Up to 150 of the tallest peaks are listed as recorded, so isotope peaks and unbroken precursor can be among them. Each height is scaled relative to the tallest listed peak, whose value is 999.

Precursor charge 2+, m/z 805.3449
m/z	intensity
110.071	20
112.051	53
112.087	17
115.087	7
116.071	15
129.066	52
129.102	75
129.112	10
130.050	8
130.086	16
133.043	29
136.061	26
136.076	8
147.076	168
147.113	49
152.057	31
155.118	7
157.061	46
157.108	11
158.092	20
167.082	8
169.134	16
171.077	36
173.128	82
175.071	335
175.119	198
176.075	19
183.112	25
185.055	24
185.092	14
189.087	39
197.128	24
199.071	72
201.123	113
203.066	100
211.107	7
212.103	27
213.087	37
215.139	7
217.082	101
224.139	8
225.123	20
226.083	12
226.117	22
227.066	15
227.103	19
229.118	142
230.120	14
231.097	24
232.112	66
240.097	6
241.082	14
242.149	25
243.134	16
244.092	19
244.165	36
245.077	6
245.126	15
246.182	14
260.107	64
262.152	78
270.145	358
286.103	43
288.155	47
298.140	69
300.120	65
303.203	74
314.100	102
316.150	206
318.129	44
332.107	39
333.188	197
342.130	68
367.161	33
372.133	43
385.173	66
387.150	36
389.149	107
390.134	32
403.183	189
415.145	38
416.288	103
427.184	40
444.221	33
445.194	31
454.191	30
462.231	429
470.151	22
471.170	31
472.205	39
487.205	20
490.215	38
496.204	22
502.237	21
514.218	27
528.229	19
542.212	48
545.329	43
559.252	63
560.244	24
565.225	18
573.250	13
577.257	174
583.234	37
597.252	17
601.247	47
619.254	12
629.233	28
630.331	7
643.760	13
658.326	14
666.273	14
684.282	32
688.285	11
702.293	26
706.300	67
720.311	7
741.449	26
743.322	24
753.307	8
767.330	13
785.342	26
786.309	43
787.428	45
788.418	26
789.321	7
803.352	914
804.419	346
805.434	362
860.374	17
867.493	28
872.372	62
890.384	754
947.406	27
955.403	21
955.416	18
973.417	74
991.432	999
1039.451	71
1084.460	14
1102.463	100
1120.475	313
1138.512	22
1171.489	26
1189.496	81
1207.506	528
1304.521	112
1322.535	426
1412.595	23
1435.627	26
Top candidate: SSLDSETSPEDEASR (0.99)
Modified residues: none | Calculated monoisotopic mass: 1608.6751 Da | Mass error: +0.1 ppm | Bonds covered: 13 of 14 | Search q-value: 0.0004 | Residues whose order the peaks leave open: none
Peaks accounted for:
y9	991.432
y7	803.352
y8	890.384
y11	1207.506
y4	462.231
y12	1322.535
b3-H2O	270.145
b2	175.071
y10	1120.475
internal-SLD	316.150
y1	175.119
y3	333.188
b4	403.183
y5	577.257
a2	147.076
internal-LD	229.118
internal-SL	201.123
y12-H2O	1304.521
internal-DSE-H2O	314.100
internal-SE	217.082
internal-DS	203.066
y10-H2O	1102.463
internal-SL-CO	173.128
y11-H2O	1189.496
y2	262.152
y9-H2O	973.417
internal-SE-H2O	199.071
internal-SLD-H2O	298.140
internal-PED	342.130
y6	706.300
b4-H2O	385.173
internal-SET-H2O	300.120
y5-H2O	559.252
y8-H2O	872.372
internal-PEDEA	542.212
b6-H2O	601.247
b3	288.155
b2-H2O	157.061
internal-SET	318.129
internal-DSE	332.107
b5-H2O	472.205
internal-TS	189.087
b5	490.215
internal-ET-H2O	213.087
internal-TS-H2O	171.077
y4-H2O	444.221
internal-PEDE	471.170
internal-LDSE	445.194
y13	1435.627
b7-H2O	702.293
y7-H2O	785.342
internal-SL-H2O	183.112
internal-DS-H2O	185.055
internal-ET	231.097
y1-NH3	158.092
internal-PE	227.103
b2+i	176.075
immonium R-NH3	112.087
y2-NH3	245.126
internal-ED-H2O	227.066
internal-SP	185.092
internal-LD+i	230.120
b6	619.254
y1-H2O	157.108
y6-H2O	688.285
immonium R	129.112
internal-SP-H2O	167.082
b8-H2O	789.321
b7	720.311
internal-ED	245.077

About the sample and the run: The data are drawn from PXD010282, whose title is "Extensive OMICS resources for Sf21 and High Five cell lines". The study covers Spodoptera frugiperda and Trichoplusia ni. Recorded for this sample: strain: Sf21; material: cells; extract: tryptic peptides, high pH reversed-phase prefractionated; method: MaxQuant Andromeda peak list, HCD FTMS. Proteins were proteolysed with trypsin. Note that fragments of known charge are reported as if singly charged.